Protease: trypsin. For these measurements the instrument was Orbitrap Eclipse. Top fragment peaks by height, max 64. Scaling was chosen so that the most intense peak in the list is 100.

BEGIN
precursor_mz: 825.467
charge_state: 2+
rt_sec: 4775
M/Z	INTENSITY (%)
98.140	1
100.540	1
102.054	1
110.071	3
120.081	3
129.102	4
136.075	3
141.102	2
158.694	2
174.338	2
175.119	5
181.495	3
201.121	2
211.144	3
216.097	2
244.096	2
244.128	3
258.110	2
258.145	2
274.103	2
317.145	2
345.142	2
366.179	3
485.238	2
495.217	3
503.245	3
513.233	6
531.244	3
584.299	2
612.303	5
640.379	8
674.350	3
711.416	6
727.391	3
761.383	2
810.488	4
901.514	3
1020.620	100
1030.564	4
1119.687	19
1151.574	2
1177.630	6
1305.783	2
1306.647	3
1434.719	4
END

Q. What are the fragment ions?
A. 175.119 (y1 +R) | 640.379 (y6) | 711.416 (y7 +A) | 810.488 (y8 +V) | 1020.620 (y10 +PL) | 1119.687 (y11 +V) | 1305.783 (y13 +SV) | 216.097 (b3 +ASG) | 345.142 (b4 +E) | 531.244 (b6 +SV) | 513.233 (b6-H2O) | 612.303 (b7-H2O) | 317.145 (a4) | 503.245 (a6) | 211.144 (int. PL) | 274.103 (int. SGE) | 102.054 (immonium E)

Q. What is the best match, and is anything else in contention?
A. ASGESVVPLVAPSALPR
How sure: 99%
Close rivals: n/a

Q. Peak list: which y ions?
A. y1, y6, y7, y8, y10, y11 and y13.